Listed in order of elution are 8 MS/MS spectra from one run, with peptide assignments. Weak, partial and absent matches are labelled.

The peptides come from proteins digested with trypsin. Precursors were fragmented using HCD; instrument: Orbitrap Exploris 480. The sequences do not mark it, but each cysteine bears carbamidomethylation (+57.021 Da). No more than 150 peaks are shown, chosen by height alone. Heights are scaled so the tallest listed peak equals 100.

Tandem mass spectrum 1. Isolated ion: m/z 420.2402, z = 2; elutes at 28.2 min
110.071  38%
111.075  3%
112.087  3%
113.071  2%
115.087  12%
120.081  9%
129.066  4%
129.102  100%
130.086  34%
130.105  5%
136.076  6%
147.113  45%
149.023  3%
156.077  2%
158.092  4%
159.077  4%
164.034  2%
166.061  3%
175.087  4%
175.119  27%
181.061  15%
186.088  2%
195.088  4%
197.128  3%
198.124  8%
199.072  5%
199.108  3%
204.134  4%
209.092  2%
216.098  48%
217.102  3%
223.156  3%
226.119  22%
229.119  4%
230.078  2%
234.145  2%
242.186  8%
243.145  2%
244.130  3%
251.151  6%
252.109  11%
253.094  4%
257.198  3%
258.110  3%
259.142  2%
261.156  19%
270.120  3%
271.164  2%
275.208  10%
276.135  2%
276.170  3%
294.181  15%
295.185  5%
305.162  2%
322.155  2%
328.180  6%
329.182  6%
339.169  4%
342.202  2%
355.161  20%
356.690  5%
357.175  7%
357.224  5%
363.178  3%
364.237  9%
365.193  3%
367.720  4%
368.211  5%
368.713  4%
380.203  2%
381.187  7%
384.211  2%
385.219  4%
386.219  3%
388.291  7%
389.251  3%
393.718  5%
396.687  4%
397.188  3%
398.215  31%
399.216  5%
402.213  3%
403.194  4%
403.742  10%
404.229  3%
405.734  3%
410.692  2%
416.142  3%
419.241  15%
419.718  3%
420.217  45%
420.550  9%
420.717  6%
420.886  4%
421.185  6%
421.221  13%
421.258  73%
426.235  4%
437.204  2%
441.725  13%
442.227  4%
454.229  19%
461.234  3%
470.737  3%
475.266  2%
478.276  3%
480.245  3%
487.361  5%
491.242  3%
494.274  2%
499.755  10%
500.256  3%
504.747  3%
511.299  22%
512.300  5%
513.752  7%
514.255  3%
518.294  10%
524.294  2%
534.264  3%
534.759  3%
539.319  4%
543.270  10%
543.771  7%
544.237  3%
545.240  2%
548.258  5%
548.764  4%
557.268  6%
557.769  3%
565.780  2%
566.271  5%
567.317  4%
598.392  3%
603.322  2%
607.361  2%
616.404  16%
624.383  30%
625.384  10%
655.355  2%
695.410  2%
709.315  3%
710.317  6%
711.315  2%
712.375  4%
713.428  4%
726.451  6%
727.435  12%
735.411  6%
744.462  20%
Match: SQIIHNK [very likely]
Bonds covered: 5 of 6
Residues whose order the peaks leave open: S1-Q2
Peaks accounted for:
m/z 147.113: y1
m/z 261.156: y2
m/z 398.215: y3
m/z 511.299: y4
m/z 624.383: y5
m/z 216.098: b2
m/z 329.182: b3
m/z 129.102: y1-H2O
m/z 130.086: y1-NH3
m/z 243.145: y2-H2O
m/z 244.130: y2-NH3
m/z 380.203: y3-H2O
m/z 381.187: y3-NH3
m/z 494.274: y4-NH3
m/z 607.361: y5-NH3
m/z 735.411: y6-NH3
m/z 368.211: y6-NH3 2+
m/z 199.072: b2-NH3
m/z 365.193: int IHN
m/z 478.276: int IIHN
m/z 110.071: imm H
m/z 111.075: imm H 13C
m/z 130.105: y1-H2O 13C
m/z 217.102: b2 13C
m/z 368.713: y6-NH3 2+ 13C
m/z 399.216: y3 13C
m/z 512.300: y4 13C
m/z 625.384: y5 13C

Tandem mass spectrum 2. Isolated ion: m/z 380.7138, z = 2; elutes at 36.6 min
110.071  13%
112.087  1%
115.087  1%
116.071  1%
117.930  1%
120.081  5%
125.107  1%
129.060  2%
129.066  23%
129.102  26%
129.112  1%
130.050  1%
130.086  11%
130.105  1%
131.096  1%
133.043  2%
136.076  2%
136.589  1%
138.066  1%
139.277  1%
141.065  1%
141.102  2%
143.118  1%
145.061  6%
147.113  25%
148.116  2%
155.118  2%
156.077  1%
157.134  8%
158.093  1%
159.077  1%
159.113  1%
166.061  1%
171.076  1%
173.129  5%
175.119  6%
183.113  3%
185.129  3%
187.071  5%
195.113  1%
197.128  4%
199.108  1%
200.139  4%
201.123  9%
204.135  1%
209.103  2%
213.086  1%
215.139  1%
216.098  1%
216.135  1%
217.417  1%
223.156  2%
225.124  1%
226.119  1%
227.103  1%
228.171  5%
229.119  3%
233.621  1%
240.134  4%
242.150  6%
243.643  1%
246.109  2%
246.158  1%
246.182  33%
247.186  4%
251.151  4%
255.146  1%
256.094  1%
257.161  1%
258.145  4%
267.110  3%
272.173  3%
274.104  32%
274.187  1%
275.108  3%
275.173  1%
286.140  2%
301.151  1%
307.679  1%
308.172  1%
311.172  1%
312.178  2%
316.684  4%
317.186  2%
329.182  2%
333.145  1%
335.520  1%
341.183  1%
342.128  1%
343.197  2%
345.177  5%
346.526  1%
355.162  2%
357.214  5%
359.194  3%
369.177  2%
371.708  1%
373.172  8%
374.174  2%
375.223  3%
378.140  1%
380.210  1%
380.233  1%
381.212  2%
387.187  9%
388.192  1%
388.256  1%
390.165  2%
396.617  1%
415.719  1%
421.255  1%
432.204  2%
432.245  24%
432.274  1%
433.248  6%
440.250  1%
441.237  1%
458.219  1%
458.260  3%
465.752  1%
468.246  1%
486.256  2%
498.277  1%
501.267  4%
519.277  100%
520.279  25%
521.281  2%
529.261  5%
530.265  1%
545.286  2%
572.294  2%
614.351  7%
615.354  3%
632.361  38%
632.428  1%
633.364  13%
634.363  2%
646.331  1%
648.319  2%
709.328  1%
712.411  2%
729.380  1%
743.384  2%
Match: GALSGEVK [very likely]
Bonds covered: 6 of 7
Residues whose order the peaks leave open: G1-A2
Peaks accounted for:
m/z 147.113: y1
m/z 246.182: y2
m/z 375.223: y3
m/z 432.245: y4
m/z 519.277: y5
m/z 632.361: y6
m/z 316.684: y6 2+
m/z 129.066: b2
m/z 242.150: b3
m/z 329.182: b4
m/z 129.102: y1-H2O
m/z 130.086: y1-NH3
m/z 228.171: y2-H2O
m/z 357.214: y3-H2O
m/z 501.267: y5-H2O
m/z 614.351: y6-H2O
m/z 307.679: y6-H2O 2+
m/z 308.172: y6-NH3 2+
m/z 343.197: y7-H2O 2+
m/z 311.172: b4-H2O
m/z 371.708: p-H2O 2+
m/z 145.061: int SG
m/z 157.134: int AL-CO
m/z 159.077: int GE-CO
m/z 173.129: int LS-CO
m/z 183.113: int LS-H2O
m/z 185.129: int AL
m/z 187.071: int GE
m/z 201.123: int LS
m/z 229.119: int EV
m/z 240.134: int LSG-H2O
m/z 256.094: int SGE-H2O
m/z 258.145: int LSG
m/z 274.104: int SGE
m/z 286.140: int GEV
m/z 373.172: int SGEV
m/z 387.187: int LSGE
m/z 148.116: y1 13C
m/z 247.186: y2 13C
m/z 275.108: int SGE 13C
m/z 317.186: y6 2+ 13C
m/z 374.174: int SGEV 13C
m/z 388.192: int LSGE 13C
m/z 433.248: y4 13C
m/z 520.279: y5 13C
m/z 521.281: y5 13C2
m/z 615.354: y6-H2O 13C
m/z 633.364: y6 13C
m/z 634.363: y6 13C2

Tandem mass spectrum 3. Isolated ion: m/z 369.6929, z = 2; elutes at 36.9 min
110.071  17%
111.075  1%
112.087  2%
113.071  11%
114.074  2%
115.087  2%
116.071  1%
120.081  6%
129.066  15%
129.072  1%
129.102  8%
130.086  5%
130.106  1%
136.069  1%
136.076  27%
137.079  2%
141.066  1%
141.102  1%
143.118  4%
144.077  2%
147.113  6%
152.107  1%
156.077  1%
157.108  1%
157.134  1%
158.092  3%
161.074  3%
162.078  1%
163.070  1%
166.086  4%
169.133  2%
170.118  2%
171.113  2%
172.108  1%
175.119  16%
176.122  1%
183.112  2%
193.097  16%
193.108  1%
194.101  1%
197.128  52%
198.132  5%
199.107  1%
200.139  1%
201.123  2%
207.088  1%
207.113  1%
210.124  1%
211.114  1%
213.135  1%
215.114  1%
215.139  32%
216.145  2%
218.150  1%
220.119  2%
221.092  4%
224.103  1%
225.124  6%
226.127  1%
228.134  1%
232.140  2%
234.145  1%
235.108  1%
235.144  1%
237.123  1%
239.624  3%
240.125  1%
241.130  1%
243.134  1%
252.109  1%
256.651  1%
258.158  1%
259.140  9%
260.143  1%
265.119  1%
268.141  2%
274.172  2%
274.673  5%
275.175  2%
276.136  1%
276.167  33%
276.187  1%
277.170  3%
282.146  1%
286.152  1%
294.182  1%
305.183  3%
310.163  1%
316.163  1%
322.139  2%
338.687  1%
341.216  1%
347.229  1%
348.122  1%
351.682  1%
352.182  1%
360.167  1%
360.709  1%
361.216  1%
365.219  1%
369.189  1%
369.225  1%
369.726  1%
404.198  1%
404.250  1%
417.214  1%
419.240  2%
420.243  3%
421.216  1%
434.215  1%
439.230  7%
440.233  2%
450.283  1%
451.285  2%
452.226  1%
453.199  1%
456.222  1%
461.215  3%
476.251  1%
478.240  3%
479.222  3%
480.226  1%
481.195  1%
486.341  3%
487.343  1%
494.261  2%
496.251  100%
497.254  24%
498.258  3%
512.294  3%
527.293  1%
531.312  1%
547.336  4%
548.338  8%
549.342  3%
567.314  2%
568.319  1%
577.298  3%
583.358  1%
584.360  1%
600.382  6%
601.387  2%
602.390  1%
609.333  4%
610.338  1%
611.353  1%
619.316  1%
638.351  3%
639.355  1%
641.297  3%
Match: unidentified

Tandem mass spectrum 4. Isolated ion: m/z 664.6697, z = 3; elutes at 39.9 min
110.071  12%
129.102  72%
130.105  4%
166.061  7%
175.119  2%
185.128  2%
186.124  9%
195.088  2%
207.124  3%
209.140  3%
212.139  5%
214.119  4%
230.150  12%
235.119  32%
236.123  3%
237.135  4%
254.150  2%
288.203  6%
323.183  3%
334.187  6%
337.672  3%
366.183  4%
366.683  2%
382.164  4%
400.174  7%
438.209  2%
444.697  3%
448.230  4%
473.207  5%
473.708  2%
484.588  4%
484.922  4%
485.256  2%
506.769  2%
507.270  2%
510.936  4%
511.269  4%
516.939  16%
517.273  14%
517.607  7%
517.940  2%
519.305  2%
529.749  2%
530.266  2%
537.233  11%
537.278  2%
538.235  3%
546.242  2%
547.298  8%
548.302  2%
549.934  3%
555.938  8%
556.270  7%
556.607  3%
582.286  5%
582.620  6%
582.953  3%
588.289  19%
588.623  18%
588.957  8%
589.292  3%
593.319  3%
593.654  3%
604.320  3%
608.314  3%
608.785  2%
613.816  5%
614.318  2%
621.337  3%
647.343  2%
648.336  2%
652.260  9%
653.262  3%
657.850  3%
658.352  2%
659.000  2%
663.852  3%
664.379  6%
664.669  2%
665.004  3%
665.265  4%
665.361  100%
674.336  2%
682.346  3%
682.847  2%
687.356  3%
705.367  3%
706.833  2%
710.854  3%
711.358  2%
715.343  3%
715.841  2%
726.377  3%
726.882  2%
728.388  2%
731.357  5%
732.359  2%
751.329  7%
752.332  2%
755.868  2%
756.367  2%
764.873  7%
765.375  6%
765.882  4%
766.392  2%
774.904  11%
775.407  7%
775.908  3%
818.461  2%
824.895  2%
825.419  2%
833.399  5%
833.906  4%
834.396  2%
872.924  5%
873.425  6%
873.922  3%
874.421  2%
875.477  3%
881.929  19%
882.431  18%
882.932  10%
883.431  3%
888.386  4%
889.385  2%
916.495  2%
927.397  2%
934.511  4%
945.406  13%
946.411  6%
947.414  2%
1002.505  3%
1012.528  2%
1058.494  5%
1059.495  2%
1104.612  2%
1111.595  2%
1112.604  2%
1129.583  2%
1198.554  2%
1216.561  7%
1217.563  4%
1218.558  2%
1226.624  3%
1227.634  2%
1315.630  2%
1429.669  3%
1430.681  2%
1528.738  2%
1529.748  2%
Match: none found

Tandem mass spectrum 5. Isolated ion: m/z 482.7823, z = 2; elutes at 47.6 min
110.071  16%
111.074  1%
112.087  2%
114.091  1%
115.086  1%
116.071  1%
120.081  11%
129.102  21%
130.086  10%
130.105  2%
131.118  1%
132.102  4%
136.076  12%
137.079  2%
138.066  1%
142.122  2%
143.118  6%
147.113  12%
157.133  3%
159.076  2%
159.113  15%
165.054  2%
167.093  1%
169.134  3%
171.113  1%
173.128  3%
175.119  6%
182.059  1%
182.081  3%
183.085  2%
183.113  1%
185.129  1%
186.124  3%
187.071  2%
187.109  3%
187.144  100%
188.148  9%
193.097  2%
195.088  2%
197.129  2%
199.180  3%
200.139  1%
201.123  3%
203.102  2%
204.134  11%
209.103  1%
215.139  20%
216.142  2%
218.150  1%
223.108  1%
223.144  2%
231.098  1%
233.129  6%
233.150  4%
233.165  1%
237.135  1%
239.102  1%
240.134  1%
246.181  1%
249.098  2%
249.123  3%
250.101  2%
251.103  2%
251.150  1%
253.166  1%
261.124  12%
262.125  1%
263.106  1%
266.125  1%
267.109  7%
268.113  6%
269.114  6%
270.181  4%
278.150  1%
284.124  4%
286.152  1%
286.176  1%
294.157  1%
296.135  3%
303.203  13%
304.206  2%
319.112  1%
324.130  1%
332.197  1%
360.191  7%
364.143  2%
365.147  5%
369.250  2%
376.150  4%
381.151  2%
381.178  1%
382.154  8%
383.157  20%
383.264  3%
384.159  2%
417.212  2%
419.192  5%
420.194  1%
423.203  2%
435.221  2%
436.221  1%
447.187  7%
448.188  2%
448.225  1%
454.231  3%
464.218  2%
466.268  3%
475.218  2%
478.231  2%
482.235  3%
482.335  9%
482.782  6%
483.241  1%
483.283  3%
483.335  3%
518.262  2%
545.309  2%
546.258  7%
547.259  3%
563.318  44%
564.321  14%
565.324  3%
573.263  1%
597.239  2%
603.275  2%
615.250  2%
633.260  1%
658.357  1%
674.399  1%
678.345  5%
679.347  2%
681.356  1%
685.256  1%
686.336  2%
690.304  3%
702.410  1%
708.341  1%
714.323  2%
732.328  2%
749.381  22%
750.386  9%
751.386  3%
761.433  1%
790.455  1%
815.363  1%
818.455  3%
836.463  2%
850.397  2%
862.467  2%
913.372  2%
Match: KEIRFSGK [long shot]; or IRLFGSSGK [long shot]
Peaks accounted for under the best match:
m/z 147.113: y1
m/z 204.134: y2
m/z 836.463: y7
m/z 674.399: b5
m/z 761.433: b6
m/z 818.455: b7
m/z 129.102: y1-H2O
m/z 130.086: y1-NH3
m/z 186.124: y2-H2O
m/z 187.109: y2-NH3
m/z 240.134: b2-H2O
m/z 790.455: a7
m/z 482.782: p 2+
m/z 112.087: imm R-NH3
m/z 120.081: imm F
m/z 130.105: y1-H2O 13C
m/z 483.283: p 2+ 13C

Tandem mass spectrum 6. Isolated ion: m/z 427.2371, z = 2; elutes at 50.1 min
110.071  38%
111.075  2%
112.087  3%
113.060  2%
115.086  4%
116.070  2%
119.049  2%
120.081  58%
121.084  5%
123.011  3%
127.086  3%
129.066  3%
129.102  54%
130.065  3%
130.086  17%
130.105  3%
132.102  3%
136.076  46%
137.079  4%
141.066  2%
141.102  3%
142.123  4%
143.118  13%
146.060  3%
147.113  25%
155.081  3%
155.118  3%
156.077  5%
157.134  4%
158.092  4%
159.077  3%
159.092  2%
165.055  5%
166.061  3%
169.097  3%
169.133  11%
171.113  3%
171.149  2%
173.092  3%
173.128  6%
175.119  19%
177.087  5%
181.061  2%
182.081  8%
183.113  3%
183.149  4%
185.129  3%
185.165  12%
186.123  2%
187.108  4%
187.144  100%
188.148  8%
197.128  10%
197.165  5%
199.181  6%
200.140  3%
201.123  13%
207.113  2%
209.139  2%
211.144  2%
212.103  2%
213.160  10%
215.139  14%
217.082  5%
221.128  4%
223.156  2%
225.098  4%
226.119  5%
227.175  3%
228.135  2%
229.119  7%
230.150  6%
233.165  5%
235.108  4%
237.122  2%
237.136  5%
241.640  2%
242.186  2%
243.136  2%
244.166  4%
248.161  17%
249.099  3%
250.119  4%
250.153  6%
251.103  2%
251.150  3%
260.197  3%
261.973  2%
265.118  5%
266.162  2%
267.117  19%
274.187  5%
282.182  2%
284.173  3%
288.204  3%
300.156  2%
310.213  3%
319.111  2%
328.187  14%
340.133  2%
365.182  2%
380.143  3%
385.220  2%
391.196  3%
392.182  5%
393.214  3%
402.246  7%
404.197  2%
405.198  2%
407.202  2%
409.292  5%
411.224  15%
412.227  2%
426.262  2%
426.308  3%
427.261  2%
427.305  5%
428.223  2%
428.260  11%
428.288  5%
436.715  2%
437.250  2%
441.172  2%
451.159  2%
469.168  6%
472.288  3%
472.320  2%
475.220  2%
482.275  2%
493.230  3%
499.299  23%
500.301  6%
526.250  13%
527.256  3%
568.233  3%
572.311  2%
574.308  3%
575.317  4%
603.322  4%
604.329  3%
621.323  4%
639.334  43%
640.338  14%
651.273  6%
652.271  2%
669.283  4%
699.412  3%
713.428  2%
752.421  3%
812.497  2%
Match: TILDYTK [very likely]
Bonds covered: 6 of 6
Residues whose order the peaks leave open: none
Peaks accounted for:
m/z 147.113: y1
m/z 248.161: y2
m/z 411.224: y3
m/z 526.250: y4
m/z 639.334: y5
m/z 752.421: y6
m/z 215.139: b2
m/z 129.102: y1-H2O
m/z 130.086: y1-NH3
m/z 230.150: y2-H2O
m/z 393.214: y3-H2O
m/z 621.323: y5-H2O
m/z 197.128: b2-H2O
m/z 310.213: b3-H2O
m/z 187.144: a2
m/z 380.143: int DYT
m/z 392.182: int LDY
m/z 493.230: int LDYT
m/z 136.076: imm Y
m/z 130.105: y1-H2O 13C
m/z 137.079: imm Y 13C
m/z 188.148: a2 13C
m/z 412.227: y3 13C
m/z 527.256: y4 13C
m/z 640.338: y5 13C

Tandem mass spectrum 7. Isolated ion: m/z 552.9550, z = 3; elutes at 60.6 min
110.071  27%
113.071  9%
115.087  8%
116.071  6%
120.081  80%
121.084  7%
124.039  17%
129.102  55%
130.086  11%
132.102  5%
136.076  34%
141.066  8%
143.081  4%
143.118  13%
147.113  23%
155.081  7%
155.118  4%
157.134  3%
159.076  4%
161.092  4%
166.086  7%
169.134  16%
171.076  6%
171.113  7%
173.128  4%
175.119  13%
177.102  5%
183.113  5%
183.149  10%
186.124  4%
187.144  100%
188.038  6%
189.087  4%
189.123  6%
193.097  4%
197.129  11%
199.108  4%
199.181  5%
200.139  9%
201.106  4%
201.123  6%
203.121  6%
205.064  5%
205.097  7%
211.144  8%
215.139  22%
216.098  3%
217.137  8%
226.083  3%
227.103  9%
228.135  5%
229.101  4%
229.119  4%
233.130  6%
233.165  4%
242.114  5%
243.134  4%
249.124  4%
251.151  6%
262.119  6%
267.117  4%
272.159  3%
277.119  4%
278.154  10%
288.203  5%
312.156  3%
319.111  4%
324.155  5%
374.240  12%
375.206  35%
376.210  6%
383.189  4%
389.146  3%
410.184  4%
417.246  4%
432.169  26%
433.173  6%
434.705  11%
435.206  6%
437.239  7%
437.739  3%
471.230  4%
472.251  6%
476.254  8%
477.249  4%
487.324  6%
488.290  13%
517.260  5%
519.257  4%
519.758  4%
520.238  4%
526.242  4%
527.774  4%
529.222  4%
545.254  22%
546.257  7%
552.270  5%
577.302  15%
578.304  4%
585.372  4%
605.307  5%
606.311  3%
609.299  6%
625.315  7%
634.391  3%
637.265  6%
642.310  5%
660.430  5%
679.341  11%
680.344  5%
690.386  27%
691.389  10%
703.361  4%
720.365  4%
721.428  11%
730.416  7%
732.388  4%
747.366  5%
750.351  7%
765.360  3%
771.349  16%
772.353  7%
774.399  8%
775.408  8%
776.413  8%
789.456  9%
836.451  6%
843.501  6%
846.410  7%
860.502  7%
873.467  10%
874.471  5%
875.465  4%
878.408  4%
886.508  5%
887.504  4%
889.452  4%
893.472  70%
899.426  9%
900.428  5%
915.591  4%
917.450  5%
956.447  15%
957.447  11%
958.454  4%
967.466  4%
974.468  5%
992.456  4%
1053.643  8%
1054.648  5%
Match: not identified
Part of the spectrum fits: FGGYFDELR, charge 2, m/z 552.26; its peaks: y1 175.119, b2 205.097, b3 262.119, y2 288.203, y3 417.246, y5 679.341, y7 899.426, y8 956.447

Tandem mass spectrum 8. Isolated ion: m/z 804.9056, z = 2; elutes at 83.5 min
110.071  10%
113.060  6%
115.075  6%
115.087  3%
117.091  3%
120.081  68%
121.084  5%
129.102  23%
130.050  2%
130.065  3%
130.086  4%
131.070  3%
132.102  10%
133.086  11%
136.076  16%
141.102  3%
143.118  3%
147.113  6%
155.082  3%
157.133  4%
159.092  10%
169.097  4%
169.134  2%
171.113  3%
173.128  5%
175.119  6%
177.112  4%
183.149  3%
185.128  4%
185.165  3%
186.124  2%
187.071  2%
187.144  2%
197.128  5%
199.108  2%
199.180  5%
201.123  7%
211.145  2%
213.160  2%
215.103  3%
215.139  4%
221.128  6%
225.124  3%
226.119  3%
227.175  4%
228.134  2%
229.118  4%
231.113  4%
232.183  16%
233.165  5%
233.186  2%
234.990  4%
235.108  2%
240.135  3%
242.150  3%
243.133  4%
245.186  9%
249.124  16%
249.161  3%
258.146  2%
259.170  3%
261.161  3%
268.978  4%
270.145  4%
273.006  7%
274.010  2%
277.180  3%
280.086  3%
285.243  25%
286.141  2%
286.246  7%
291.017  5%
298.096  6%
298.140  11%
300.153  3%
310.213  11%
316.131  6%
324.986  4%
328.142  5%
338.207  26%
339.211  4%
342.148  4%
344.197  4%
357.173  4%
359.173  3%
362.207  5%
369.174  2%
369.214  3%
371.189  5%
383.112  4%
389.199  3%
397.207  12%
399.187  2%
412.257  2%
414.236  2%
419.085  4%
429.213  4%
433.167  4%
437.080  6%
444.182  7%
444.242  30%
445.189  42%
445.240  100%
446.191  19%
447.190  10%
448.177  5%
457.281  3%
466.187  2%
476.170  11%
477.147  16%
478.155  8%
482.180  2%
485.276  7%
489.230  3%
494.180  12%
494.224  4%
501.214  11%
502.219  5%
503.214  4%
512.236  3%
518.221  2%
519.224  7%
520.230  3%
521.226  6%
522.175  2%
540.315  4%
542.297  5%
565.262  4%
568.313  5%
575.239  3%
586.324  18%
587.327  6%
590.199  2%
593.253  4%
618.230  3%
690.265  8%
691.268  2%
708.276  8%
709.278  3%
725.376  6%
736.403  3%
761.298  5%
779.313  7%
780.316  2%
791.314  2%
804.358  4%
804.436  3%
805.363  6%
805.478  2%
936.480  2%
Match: no reliable match